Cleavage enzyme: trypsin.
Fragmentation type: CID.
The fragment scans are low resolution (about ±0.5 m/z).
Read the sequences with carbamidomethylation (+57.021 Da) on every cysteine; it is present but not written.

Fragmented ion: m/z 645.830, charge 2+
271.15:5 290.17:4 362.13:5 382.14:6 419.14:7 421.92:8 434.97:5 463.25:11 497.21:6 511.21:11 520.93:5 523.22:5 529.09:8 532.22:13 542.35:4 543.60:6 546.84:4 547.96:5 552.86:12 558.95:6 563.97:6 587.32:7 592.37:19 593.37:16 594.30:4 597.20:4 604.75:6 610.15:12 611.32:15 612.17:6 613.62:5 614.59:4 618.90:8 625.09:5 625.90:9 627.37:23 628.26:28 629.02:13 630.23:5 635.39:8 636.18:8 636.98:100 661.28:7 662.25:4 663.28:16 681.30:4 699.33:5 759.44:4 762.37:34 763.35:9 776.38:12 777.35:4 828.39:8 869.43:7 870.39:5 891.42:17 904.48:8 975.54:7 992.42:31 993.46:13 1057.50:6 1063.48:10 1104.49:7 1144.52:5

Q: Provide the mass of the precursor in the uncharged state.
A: By the relation M = (m/z − 1.00728) × 2, M is 1289.645 Da.

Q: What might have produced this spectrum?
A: SVEAQLAETQSK
Confidence in the match: 0.99

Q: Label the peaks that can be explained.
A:
362.13 y3
463.25 y4
497.21 b5-H2O
552.86 y10^2
592.37 y5
611.32 b6-NH3
612.17 b6-NH3 M+1
628.26 b6
636.98 p-H2O^2
663.28 y6
681.30 b7-H2O
699.33 b7
759.44 y7-NH3
776.38 y7
777.35 y7 M+1
828.39 b8
904.48 y8
975.54 y9
1057.50 b10
1104.49 y10
1144.52 b11

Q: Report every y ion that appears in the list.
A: y3, y4, y5, y6, y7, y8, y9 and y10.

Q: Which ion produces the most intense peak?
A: That's p-H2O^2 at m/z 636.98, in other words the whole peptide after loss of water.